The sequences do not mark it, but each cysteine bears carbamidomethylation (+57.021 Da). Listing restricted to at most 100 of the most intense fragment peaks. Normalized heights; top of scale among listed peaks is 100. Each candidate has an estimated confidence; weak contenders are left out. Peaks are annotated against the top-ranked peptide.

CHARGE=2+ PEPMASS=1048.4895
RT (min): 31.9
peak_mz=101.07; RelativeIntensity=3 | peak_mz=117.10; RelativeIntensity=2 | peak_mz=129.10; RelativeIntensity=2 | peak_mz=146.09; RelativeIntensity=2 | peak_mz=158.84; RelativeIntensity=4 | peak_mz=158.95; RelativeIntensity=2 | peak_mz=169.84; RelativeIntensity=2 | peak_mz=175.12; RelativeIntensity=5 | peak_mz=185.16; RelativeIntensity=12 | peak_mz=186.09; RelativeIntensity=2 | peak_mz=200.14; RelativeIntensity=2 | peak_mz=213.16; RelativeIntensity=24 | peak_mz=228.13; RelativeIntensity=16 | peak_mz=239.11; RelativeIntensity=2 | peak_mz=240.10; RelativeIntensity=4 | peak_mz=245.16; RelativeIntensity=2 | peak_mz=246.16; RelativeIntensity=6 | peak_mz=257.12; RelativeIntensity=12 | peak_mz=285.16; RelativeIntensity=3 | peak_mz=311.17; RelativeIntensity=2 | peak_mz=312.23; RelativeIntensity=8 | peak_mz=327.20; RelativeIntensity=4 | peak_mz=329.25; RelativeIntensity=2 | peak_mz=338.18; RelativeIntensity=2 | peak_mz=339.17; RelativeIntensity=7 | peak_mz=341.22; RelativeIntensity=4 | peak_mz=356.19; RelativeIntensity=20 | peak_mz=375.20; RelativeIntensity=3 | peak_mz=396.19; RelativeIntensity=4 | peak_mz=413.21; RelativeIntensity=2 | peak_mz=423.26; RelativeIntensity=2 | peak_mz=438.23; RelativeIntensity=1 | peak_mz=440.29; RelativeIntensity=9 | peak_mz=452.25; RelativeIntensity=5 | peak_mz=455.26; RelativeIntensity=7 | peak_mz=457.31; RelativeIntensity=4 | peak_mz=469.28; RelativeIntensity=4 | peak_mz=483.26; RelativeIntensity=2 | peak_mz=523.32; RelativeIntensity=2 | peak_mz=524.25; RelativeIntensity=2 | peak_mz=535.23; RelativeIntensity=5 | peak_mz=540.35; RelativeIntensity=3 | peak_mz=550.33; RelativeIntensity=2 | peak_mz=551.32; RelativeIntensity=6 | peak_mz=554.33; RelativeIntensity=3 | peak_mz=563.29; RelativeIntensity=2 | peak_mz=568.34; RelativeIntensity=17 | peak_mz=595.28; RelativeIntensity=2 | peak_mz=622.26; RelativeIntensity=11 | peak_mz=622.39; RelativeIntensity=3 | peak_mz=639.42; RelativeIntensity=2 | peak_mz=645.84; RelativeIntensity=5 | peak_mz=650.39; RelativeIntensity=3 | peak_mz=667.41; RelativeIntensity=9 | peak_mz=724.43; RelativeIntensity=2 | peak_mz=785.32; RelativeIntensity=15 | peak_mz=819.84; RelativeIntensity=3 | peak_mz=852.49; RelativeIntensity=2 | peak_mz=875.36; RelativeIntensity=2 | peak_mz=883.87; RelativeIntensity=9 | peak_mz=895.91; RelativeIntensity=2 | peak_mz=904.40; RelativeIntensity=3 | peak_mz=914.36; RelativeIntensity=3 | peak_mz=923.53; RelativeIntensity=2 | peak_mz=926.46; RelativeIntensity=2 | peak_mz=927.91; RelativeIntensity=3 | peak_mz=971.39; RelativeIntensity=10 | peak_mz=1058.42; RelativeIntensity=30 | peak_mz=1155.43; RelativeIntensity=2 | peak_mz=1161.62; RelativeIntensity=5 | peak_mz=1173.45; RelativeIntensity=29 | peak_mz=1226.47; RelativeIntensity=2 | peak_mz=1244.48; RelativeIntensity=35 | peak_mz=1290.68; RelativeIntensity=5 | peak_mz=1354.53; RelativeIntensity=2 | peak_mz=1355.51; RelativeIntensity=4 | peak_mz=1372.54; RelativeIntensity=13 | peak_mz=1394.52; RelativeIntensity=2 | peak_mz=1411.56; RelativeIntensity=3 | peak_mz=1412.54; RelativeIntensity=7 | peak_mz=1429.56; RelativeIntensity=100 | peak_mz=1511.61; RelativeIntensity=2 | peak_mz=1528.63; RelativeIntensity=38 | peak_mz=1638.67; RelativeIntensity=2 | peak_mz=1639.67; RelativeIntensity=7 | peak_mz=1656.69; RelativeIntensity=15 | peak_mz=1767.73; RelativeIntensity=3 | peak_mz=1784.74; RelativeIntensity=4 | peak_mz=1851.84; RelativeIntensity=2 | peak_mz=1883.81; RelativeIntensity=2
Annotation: 175.12 is y1; 246.16 is y2; 375.20 is y3; 535.23 is y4; 622.26 is y5; 785.32 is y6; 914.36 is y7; 971.39 is y8; 1058.42 is y9; 1173.45 is y10; 1244.48 is y11; 1372.54 is y12; 1429.56 is y13; 1528.63 is y14; 1656.69 is y15; 1784.74 is y16; 1883.81 is y17; 213.16 is b2; 312.23 is b3; 440.29 is b4; 568.34 is b5; 667.41 is b6; 724.43 is b7; 852.49 is b8; 923.53 is b9; 1155.43 is y10-H2O; 1226.47 is y11-H2O; 1354.53 is y12-H2O; 1355.51 is y12-NH3; 1411.56 is y13-H2O; 1412.54 is y13-NH3; 1511.61 is y14-NH3; 1638.67 is y15-H2O; 1639.67 is y15-NH3; 819.84 is y15-H2O++; 1767.73 is y16-NH3; 883.87 is y16-H2O++; 423.26 is b4-NH3; 550.33 is b5-H2O; 551.32 is b5-NH3; 650.39 is b6-NH3; 185.16 is a2; 540.35 is a5; 639.42 is a6; 186.09 is int(GQ); 200.14 is int(VQ-CO); 228.13 is int(VQ); 257.12 is int(QQ); 285.16 is int(QVG); 327.20 is int(VVQ); 356.19 is int(VQQ); 413.21 is int(QQVG); 455.26 is int(VVQQ); 101.07 is imm Q
Putative IDs: {"LVVQQVGQADSGEYSCEAR": "99%"}
Mods: only the fixed ones; Formula: C86H138N26O33S; Calculated monoisotopic mass: 2094.9640 Da; Error: +0.2 ppm; Share of listed intensity explained: 84%; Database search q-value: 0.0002; Organism: Homo sapiens; Precursor neutral mass: 2094.964 Da

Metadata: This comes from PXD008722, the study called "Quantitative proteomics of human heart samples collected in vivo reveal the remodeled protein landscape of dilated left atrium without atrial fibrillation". Organism: Homo sapiens. The sample: material: right atrium biopsy; clinical group: mitral valve regurgitation; fraction: 11. Proteolytic enzyme: trypsin. Precursors were fragmented using HCD; instrument: Q Exactive.